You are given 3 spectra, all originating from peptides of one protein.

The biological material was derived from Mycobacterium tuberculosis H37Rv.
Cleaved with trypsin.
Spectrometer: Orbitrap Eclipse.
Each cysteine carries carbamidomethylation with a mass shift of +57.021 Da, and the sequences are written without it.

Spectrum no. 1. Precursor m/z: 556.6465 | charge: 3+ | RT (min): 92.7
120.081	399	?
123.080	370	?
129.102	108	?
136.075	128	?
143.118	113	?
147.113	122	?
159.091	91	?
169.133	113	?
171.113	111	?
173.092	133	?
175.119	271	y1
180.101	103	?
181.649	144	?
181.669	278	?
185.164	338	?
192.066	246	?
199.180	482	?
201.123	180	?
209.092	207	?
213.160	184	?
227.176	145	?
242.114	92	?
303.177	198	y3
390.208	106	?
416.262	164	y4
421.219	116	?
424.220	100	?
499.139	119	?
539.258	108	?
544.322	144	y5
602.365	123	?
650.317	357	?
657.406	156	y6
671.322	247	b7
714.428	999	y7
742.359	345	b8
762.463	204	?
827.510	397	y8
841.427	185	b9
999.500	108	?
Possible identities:
1. IM[+15.9949]PNGAAAVIGLQLGAR (99%)

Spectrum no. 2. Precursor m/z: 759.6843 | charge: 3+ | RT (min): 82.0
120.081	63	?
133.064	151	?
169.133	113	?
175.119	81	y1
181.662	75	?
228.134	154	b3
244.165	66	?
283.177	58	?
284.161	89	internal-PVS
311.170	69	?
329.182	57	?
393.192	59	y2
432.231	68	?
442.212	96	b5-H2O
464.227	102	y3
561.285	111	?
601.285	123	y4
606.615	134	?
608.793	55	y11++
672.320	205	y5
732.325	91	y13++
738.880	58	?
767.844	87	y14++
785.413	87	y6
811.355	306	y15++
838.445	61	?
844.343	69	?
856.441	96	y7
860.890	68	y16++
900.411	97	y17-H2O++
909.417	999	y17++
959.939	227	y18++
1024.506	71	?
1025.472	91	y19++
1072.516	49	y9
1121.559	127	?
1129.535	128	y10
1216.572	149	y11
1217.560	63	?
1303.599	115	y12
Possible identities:
1. AGVMTPVSACSSGSEAIAHAW[+31.9898]R (90%)

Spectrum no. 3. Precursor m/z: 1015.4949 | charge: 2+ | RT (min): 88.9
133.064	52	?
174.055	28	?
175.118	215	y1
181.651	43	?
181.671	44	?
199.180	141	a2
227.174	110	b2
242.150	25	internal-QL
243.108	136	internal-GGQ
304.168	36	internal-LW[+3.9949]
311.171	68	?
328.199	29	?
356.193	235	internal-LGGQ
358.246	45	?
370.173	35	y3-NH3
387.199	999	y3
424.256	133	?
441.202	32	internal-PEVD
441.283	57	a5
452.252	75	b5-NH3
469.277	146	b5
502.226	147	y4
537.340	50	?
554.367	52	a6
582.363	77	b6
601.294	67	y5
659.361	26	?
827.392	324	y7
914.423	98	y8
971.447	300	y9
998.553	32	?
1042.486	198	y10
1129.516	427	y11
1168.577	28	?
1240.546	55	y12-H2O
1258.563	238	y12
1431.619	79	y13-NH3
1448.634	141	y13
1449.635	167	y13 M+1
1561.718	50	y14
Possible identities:
1. LLGGQLW[+3.9949]ESAGSPEVDPDR (90%)

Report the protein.
3-oxoacyl-[acyl-carrier-protein] synthase 1 (kasA, P9WQD9).

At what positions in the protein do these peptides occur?
LLGGQLWESAGSPEVDPDR (89-107), IMPNGAAAVIGLQLGAR (145-161), AGVMTPVSACSSGSEAIAHAWR (162-183).

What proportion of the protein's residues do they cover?
The covered part amounts to 58 of 416 residues (14%).